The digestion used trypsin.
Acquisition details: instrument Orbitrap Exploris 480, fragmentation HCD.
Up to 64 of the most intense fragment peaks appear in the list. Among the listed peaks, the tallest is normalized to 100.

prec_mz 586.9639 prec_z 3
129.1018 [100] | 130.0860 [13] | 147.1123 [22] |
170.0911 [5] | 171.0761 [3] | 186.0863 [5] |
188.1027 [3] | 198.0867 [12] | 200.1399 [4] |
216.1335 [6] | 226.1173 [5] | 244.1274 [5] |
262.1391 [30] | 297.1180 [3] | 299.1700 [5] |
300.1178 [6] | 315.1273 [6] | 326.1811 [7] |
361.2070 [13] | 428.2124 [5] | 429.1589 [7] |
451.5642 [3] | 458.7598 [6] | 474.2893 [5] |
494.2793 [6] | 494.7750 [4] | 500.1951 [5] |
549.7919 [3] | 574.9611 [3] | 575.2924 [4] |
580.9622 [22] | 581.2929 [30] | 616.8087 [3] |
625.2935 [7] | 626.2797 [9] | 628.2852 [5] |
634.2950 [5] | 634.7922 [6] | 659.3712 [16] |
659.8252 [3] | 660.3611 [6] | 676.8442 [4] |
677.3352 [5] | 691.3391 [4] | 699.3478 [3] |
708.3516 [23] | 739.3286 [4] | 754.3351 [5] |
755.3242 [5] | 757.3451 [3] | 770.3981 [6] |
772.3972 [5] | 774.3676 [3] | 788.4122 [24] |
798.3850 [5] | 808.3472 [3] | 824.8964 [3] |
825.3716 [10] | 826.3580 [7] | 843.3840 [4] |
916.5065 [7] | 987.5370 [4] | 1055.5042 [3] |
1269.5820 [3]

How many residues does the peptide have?
16 residues long.

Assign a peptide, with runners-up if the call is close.
QSKPSDEAKEGQIVDK 99%

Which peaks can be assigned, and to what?
y1 (147.1123) | y2 (262.1391) | y3 (361.2070) | y4 (474.2893) | y6 (659.3712) | y7 (788.4122) | y8 (916.5065) | y8²⁺ (458.7598) | y9 (987.5370) | y9²⁺ (494.2793) | y12²⁺ (659.8252) | y13²⁺ (708.3516) | y14²⁺ (772.3972) | b8 (843.3840) | y1-H2O (129.1018) | y1-NH3 (130.0860) | y2-H2O (244.1274) | y7-H2O (770.3981) | y10-H2O²⁺ (549.7919) | y13-H2O²⁺ (699.3478) | b2-H2O (198.0867) | b3-H2O (326.1811) | b6-H2O (625.2935) | b6-NH3 (626.2797) | b7-H2O (754.3351) | b7-NH3 (755.3242) | b8-H2O (825.3716) | b8-NH3 (826.3580) | b12-H2O²⁺ (634.2950) | b12-NH3²⁺ (634.7922) | b15-NH3²⁺ (798.3850) | a2 (188.1027) | precursor-H2O³⁺ (580.9622) | precursor-NH3³⁺ (581.2929) | internal GQ (186.0863) | internal AK (200.1399) | internal SK (216.1335) | internal EGQ-H2O (297.1180) | internal GQI (299.1700) | internal PSD (300.1178) | internal EGQ (315.1273) | internal KPSD (428.2124) | internal PSDE (429.1589) | internal PSDEA (500.1951)

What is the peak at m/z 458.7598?
m/z 458.7598 is labelled y8²⁺, which refers to the last 8 residues (KEGQIVDK), charge 2+.

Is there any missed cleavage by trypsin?
1, after K9.